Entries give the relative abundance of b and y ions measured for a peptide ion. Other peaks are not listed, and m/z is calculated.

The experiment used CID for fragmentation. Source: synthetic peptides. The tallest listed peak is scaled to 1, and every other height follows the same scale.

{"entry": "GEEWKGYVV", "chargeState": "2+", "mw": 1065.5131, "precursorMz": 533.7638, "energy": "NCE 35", "msms": [[187.071,0.15,"b2"],[217.155,0.16,"y2"],[315.648,0.02,"b5^2+"],[316.114,0.08,"b3"],[425.690,0.26,"b7^2+"],[437.239,0.04,"y4"],[440.732,0.13,"y7^2+"],[475.224,0.82,"b8^2+"],[502.193,0.12,"b4"],[505.253,0.06,"y8^2+"],[565.334,0.08,"y5"],[630.288,0.10,"b5"],[687.310,0.02,"b6"],[751.414,0.23,"y6"],[850.373,0.34,"b7"],[880.456,0.26,"y7"],[949.441,1.00,"b8"]]}

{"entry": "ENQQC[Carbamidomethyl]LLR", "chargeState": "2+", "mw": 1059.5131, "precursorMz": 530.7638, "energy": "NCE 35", "msms": [[175.119,0.61,"y1"],[244.093,0.04,"b2"],[288.203,0.95,"y2"],[345.192,0.02,"y5^2+"],[372.151,0.04,"b3"],[401.287,0.50,"y3"],[409.221,0.26,"y6^2+"],[466.243,0.09,"y7^2+"],[500.210,0.05,"b4"],[561.318,1.00,"y4"],[660.241,0.03,"b5"],[689.376,0.48,"y5"],[773.325,0.04,"b6"],[817.435,0.16,"y6"],[886.409,0.13,"b7"]]}

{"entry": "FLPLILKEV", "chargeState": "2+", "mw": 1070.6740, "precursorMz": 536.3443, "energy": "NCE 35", "msms": [[247.129,0.04,"y2"],[261.160,0.18,"b2"],[375.224,0.05,"y3"],[406.268,1.00,"y7^2+"],[471.297,0.03,"b4"],[477.805,0.18,"b8^2+"],[488.308,0.06,"y4"],[584.381,0.05,"b5"],[601.392,0.04,"y5"],[697.465,0.07,"b6"],[714.476,0.01,"y6"],[811.529,0.58,"y7"],[825.560,0.12,"b7"],[954.602,0.12,"b8"]]}

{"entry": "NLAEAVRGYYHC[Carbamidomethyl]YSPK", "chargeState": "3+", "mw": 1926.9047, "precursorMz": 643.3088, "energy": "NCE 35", "msms": [[228.134,0.03,"b2"],[299.171,0.02,"b3"],[396.179,0.02,"y6^2+"],[494.261,0.01,"y4"],[587.753,0.02,"y9^2+"],[598.320,0.01,"b6"],[654.292,0.02,"y5"],[665.803,0.02,"y10^2+"],[715.338,0.03,"y11^2+"],[717.833,0.02,"b12^2+"],[750.856,0.11,"y12^2+"],[791.350,0.03,"y6"],[799.364,0.01,"b13^2+"],[815.378,0.28,"y13^2+"],[842.880,0.03,"b14^2+"],[850.896,1.00,"y14^2+"],[891.407,0.01,"b15^2+"],[907.438,0.03,"y15^2+"],[954.414,0.01,"y7"],[1137.569,0.01,"b10"]]}

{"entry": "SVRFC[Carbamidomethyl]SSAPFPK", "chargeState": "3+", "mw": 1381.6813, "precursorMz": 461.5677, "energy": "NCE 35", "msms": [[147.113,0.03,"y1"],[187.108,0.06,"b2"],[244.166,0.24,"y2"],[245.642,0.07,"b4^2+"],[280.166,0.04,"y5^2+"],[323.682,0.09,"y6^2+"],[325.658,0.19,"b5^2+"],[343.209,0.04,"b3"],[367.198,0.09,"y7^2+"],[369.174,0.16,"b6^2+"],[391.234,0.04,"y3"],[412.690,0.23,"b7^2+"],[447.213,0.07,"y8^2+"],[448.208,0.57,"b8^2+"],[488.287,1.00,"y4"],[490.277,0.04,"b4"],[520.747,0.04,"y9^2+"],[559.324,0.27,"y5"],[570.269,0.09,"b10^2+"],[598.798,0.83,"y10^2+"],[618.795,0.04,"b11^2+"],[646.356,0.26,"y6"],[648.332,0.06,"y11^2+"],[650.308,0.07,"b5"],[733.388,0.17,"y7"],[737.340,0.07,"b6"],[824.372,0.03,"b7"],[895.409,0.07,"b8"]]}

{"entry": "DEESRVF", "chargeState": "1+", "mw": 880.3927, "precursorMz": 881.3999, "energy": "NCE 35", "msms": [[374.119,0.03,"b3"],[421.256,0.01,"y3"],[461.151,0.01,"b4"],[508.288,0.49,"y4"],[617.253,0.28,"b5"],[637.330,0.26,"y5"],[716.321,0.15,"b6"],[766.373,1.00,"y6"]]}

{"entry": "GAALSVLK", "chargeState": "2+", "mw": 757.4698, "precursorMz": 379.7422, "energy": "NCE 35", "msms": [[129.066,0.21,"b2"],[147.113,0.05,"y1"],[200.103,0.16,"b3"],[260.197,0.04,"y2"],[313.187,0.14,"b4"],[315.713,0.19,"y6^2+"],[351.231,0.05,"y7^2+"],[359.265,0.04,"y3"],[400.219,0.03,"b5"],[446.297,0.33,"y4"],[499.287,0.02,"b6"],[559.381,0.36,"y5"],[612.372,0.09,"b7"],[630.419,1.00,"y6"]]}

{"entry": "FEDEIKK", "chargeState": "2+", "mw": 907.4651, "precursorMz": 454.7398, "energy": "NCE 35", "msms": [[147.113,0.07,"y1"],[277.118,0.36,"b2"],[381.206,0.29,"y6^2+"],[381.687,0.50,"b6^2+"],[388.292,0.14,"y3"],[392.145,0.21,"b3"],[517.334,0.14,"y4"],[632.361,1.00,"y5"],[634.272,0.07,"b5"],[761.404,0.21,"y6"],[762.367,0.07,"b6"]]}

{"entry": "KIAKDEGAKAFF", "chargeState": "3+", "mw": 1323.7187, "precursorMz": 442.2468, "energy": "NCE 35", "msms": [[166.086,0.22,"y1"],[242.186,0.02,"b2"],[278.676,0.04,"b5^2+"],[313.155,0.12,"y2"],[320.676,0.02,"y6^2+"],[343.198,0.04,"b6^2+"],[385.198,0.02,"y7^2+"],[471.274,0.04,"b9^2+"],[506.793,0.15,"b10^2+"],[512.287,0.05,"y4"],[542.277,1.00,"y10^2+"],[556.345,0.17,"b5"],[580.327,0.23,"b11^2+"],[583.324,0.04,"y5"],[598.819,0.96,"y11^2+"],[640.345,0.20,"y6"],[685.388,0.01,"b6"],[769.388,0.04,"y7"],[813.446,0.03,"b8"],[884.415,0.07,"y8"]]}

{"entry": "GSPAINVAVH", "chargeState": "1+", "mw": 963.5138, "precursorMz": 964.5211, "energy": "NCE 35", "msms": [[313.151,0.01,"b4"],[326.182,0.04,"y3"],[425.251,0.04,"y4"],[426.235,0.04,"b5"],[539.294,0.15,"y5"],[540.278,0.02,"b6"],[639.346,0.16,"b7"],[652.378,0.09,"y6"],[710.383,0.22,"b8"],[723.415,0.03,"y7"],[809.452,1.00,"b9"],[820.468,0.44,"y8"],[907.500,0.02,"y9"]]}

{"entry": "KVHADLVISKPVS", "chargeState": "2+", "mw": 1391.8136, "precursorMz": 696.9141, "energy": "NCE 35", "msms": [[228.171,0.01,"b2"],[302.171,0.45,"y3"],[365.230,0.06,"b3"],[430.266,0.12,"y4"],[436.267,0.06,"b4"],[438.769,0.02,"b8^2+"],[482.285,0.03,"b9^2+"],[517.298,0.25,"y5"],[546.332,0.09,"b10^2+"],[551.294,0.18,"b5"],[583.332,0.40,"y11^2+"],[594.859,0.14,"b11^2+"],[630.382,0.36,"y6"],[632.867,0.12,"y12^2+"],[644.393,0.69,"b12^2+"],[664.378,0.18,"b6"],[729.451,0.14,"y7"],[763.446,0.50,"b7"],[842.535,0.16,"y8"],[876.530,0.79,"b8"],[957.562,0.15,"y9"],[963.562,0.39,"b9"],[1028.599,0.17,"y10"],[1091.657,1.00,"b10"],[1165.658,0.10,"y11"],[1264.726,0.05,"y12"]]}